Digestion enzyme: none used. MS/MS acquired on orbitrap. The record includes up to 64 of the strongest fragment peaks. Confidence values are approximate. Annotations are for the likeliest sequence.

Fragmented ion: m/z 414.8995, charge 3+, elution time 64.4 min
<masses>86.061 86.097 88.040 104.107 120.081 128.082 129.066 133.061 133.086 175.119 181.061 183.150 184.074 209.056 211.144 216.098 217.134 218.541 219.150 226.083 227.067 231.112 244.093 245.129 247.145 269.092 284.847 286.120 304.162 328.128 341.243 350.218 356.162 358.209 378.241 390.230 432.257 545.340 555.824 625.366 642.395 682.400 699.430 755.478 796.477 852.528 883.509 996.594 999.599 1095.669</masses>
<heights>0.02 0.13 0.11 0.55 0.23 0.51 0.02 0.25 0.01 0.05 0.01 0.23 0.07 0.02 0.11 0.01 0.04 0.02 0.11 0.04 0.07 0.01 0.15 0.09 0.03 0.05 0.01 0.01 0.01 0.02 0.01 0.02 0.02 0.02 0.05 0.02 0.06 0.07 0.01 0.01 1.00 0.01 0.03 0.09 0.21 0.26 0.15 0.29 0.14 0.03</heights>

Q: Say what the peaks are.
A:
175.119  y1+
304.162  y2+
432.257  y3+
545.340  y4+
642.395  y5+
755.478  y6+
378.241  y6++
852.528  y7+
284.847  y7+++
999.599  y8+
244.093  b2+
625.366  y5-NH3+
555.824  y9-NH3++
226.083  b2-H2O+
227.067  b2-NH3+
88.040  a1+
216.098  a2+
183.150  internal PL-CO
211.144  internal PL
217.134  internal FP-CO
245.129  internal FP
86.097  imm. L/I
120.081  imm. F

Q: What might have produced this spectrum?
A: {"DQFPLPLKER": "confident, 99%"}